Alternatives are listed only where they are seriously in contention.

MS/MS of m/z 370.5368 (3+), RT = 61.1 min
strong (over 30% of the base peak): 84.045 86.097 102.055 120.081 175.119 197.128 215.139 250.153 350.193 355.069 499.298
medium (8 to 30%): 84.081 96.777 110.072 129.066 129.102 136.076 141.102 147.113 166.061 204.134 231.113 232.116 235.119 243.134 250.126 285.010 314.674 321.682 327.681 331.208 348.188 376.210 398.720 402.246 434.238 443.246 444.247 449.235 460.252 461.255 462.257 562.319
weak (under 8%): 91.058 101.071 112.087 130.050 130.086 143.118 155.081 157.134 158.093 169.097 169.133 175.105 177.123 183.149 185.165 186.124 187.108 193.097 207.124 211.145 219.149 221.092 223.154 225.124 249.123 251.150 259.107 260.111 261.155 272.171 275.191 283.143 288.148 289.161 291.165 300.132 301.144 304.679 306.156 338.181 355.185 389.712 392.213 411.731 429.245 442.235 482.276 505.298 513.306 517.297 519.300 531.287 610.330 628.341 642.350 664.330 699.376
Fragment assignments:
y1 +K 147.113
y2 +G 204.134
y3 +S 291.165
y4 +T 392.213
y5 +L 505.298
y6 +H(cam) 699.376
y6²⁺ 350.193
y7²⁺ +P 398.720
y8²⁺ +A 434.238
b2 +EI 243.134
y1-H2O 129.102
y1-NH3 130.086
y2-H2O 186.124
y2-NH3 187.108
y7-H2O²⁺ 389.712
b2-H2O 225.124
a1 102.055
a2 215.139
E-H2O immonium 84.045
K-NH3 immonium 84.081
L/I immonium 86.097
H immonium 110.072
Leading candidate: EIAPH(cam)LTSGK 60%

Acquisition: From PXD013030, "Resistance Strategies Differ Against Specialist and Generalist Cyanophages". Recorded for this sample: organism: Synechococcus; treatment: cyanophage infection. Digestion of the proteins employed trypsin. Instrument = Q Exactive; fragmentation = HCD.